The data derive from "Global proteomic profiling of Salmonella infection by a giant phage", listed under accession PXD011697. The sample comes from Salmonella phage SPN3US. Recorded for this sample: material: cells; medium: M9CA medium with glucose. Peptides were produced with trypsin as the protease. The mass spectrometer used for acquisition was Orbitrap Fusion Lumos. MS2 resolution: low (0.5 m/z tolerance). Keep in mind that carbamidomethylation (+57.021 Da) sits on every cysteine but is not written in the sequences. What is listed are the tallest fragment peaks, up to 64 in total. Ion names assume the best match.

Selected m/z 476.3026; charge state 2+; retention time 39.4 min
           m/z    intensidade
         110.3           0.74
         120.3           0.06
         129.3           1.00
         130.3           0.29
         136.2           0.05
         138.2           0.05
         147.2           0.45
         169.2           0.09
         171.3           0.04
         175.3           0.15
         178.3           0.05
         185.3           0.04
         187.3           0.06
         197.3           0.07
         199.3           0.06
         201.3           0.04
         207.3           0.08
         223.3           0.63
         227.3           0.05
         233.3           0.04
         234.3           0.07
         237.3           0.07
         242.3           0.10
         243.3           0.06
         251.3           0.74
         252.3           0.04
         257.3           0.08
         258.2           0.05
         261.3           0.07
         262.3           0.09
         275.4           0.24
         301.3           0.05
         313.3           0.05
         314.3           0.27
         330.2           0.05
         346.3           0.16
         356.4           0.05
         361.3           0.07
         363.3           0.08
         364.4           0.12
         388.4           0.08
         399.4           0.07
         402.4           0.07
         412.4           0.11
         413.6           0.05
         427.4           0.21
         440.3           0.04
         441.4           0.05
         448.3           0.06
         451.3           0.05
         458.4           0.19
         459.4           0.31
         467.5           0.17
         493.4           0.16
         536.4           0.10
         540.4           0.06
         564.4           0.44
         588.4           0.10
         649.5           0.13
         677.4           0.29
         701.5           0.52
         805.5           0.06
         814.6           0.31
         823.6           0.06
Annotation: y1 at 147.2 | y2 at 275.4 | y3 at 388.4 | y4 at 459.4 | y5 at 588.4 | y6 at 701.5 | y7 at 814.6 | b2 at 251.3 | b3 at 364.4 | b4 at 493.4 | b5 at 564.4 | b6 at 677.4 | b7 at 805.5 | y2-H2O at 257.3 | y4-H2O at 441.4 | b2-H2O at 233.3 | b3-H2O at 346.3 | a2 at 223.3 | a5 at 536.4 | a6 at 649.5 | prec-H2O^2 at 467.5
Call: HLLEALKK
Est. probability: 99%
Monoisotopic mass: 950.5913 Da; Precursor error: -0.7 ppm; Backbone bonds with an ion: 7 of 7; Precursor neutral mass: 950.591 Da